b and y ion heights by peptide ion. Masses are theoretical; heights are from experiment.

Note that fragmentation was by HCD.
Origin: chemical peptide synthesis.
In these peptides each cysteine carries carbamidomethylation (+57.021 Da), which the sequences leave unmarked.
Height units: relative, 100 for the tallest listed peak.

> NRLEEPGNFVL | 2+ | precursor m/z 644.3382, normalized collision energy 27
132.102 / 3 <y1>
231.170 / 15 <y2>
271.151 / 2 <b2>
384.235 / 2 <b3>
455.723 / 23 <b8^2+>
513.278 / 11 <b4>
529.257 / 100 <b9^2+>
578.791 / 10 <b10^2+>
642.321 / 47 <b5>
646.356 / 14 <y6>
775.398 / 1 <y7>
796.395 / 6 <b7>
910.438 / 57 <b8>
1057.506 / 66 <b9>
1156.575 / 5 <b10>

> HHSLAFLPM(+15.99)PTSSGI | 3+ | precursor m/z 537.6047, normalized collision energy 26
132.102 / 74 <y1>
189.123 / 58 <y2>
275.125 / 8 <b2>
276.155 / 15 <y3>
347.177 / 22 <b6^2+>
403.719 / 41 <b7^2+>
452.245 / 10 <b8^2+>
525.763 / 28 <b9^2+>
546.278 / 23 <b5>
561.288 / 34 <y6>
624.813 / 20 <b11^2+>
668.329 / 12 <b12^2+>
693.347 / 70 <b6>
711.845 / 8 <b13^2+>
740.356 / 25 <b14^2+>
805.376 / 33 <y8>
806.431 / 100 <b7>
1050.519 / 40 <b9>

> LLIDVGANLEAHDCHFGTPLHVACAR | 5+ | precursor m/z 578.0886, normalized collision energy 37
175.119 / 26 <y1>
227.175 / 79 <b2>
246.156 / 6 <y2>
357.179 / 67 <y6^2+>
406.187 / 18 <y3>
413.721 / 3 <y7^2+>
455.286 / 5 <b4>
462.248 / 40 <y8^2+>
477.224 / 92 <y4>
512.771 / 3 <y9^2+>
541.282 / 4 <y10^2+>
547.586 / 3 <y14^3+>
576.292 / 100 <y5>
593.272 / 10 <y15^3+>
614.816 / 10 <y11^2+>
616.951 / 8 <y16^3+>
659.965 / 6 <y17^3+>
683.346 / 9 <y12^2+>
697.660 / 7 <y18^3+>
713.351 / 70 <y6>
735.674 / 4 <y19^3+>
763.361 / 14 <y13^2+>
778.360 / 9 <y21^3+>
820.875 / 14 <y14^2+>
826.435 / 17 <y7>
889.404 / 17 <y15^2+>
923.488 / 84 <y8>
924.923 / 17 <y16^2+>
982.470 / 2 <b18^2+>
989.444 / 10 <y17^2+>
1024.536 / 7 <y9>
1045.986 / 3 <y18^2+>
1081.557 / 41 <y10>
1103.007 / 4 <y19^2+>
1167.037 / 3 <y21^2+>
1228.625 / 23 <y11>
1365.684 / 4 <y12>
1525.715 / 3 <y13>

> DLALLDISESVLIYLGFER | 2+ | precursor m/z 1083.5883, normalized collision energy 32
175.119 / 10 <y1>
229.118 / 38 <b2>
300.155 / 100 <b3>
304.162 / 2 <y2>
413.239 / 55 <b4>
451.230 / 4 <y3>
508.251 / 32 <y4>
526.324 / 15 <b5>
621.336 / 18 <y5>
641.350 / 28 <b6>
754.435 / 13 <b7>
784.399 / 61 <y6>
897.483 / 29 <y7>
1010.567 / 30 <y8>
1109.635 / 12 <y9>
1196.667 / 23 <y10>
1325.710 / 14 <y11>
1412.742 / 28 <y12>
1525.826 / 4 <y13>
1640.853 / 12 <y14>

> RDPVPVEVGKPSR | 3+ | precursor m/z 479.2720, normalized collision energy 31
175.119 / 7 <y1>
234.632 / 4 <b4^2+>
244.153 / 1 <y4^2+>
272.135 / 11 <b2>
272.664 / 7 <y5^2+>
283.158 / 30 <b5^2+>
322.198 / 18 <y6^2+>
332.692 / 4 <b6^2+>
359.204 / 42 <y3>
369.188 / 8 <b3>
386.719 / 7 <y7^2+>
397.214 / 4 <b7^2+>
468.257 / 100 <b4>
484.780 / 17 <y9^2+>
487.299 / 9 <y4>
534.314 / 1 <y10^2+>
544.320 / 64 <y5>
582.840 / 1 <y11^2+>
643.389 / 32 <y6>
664.378 / 24 <b6>
772.431 / 33 <y7>
793.420 / 39 <b7>
871.500 / 8 <y8>
892.489 / 4 <b8>
949.510 / 4 <b9>
968.552 / 7 <y9>

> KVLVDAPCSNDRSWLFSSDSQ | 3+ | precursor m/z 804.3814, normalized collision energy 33
147.076 / 100 <y1>
228.171 / 9 <b2>
234.108 / 70 <y2>
341.255 / 11 <b3>
349.135 / 9 <y3>
436.167 / 5 <y4>
440.323 / 12 <b4>
523.199 / 9 <y5>
555.350 / 13 <b5>
626.387 / 14 <b6>
670.268 / 5 <y6>
678.340 / 2 <b12^2+>
721.856 / 4 <b13^2+>
783.352 / 1 <y7>
814.896 / 13 <b14^2+>
871.438 / 22 <b15^2+>
944.972 / 9 <b16^2+>
988.488 / 3 <b17^2+>
1032.004 / 1 <b18^2+>
1089.518 / 6 <b19^2+>
1133.034 / 1 <b20^2+>